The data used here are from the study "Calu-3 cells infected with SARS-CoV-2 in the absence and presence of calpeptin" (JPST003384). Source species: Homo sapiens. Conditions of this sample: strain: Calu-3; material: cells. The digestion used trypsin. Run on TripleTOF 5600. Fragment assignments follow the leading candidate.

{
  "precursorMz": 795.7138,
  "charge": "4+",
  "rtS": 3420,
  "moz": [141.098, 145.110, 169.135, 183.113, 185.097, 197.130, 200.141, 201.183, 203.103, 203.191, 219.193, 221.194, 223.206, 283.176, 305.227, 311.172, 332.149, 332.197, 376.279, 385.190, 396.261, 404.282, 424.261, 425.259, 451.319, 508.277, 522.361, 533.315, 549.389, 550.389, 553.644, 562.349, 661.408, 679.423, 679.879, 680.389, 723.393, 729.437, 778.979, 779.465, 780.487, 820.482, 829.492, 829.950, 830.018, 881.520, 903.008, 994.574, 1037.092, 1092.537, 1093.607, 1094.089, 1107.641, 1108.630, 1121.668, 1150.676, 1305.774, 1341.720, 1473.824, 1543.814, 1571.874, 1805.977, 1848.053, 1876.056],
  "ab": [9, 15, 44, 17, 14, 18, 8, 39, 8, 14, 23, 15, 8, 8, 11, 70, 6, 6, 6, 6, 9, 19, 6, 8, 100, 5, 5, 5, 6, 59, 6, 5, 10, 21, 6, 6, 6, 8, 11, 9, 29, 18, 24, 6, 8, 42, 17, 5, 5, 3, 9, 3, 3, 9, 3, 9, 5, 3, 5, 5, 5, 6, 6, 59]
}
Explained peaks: 197.130 (int PV) | 203.103 (int TT) | 311.172 (int PVN) | 376.279 (a1+) | 385.190 (int PGMV) | 404.282 (b1+) | 451.319 (y1+) | 533.315 (b2+) | 550.389 (y2+) | 661.408 (y3-H2O+) | 679.423 (y3+) | 679.879 (b10++) | 729.437 (b11++) | 780.487 (y4+) | 820.482 (b13-H2O++) | 829.492 (b13++) | 881.520 (y5+) | 903.008 (b14++) | 1093.607 (b18++) | 1108.630 (y7+) | 1341.720 (b10-NH3+) | 1848.053 (a15+) | 1876.056 (b15+)
Assignment: [iTRAQ8plex]-VETGILRPGMVVTFAPVNITTEVK[iTRAQ8plex] - 0.99
Formula: C130[13C]14H243N35[15N]2O40S | Precursor error: +0.4 ppm | Intensity explained: 59% | Backbone bonds with an ion: 14 of 23 | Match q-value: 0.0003 | Protein match: Elongation factor 1-alpha 2 (EEF1A2, Q05639) | Position in protein: 267-290 | Taxon: Homo sapiens | Residues whose order the peaks leave open: T3-M10, V12-T13, P16-V17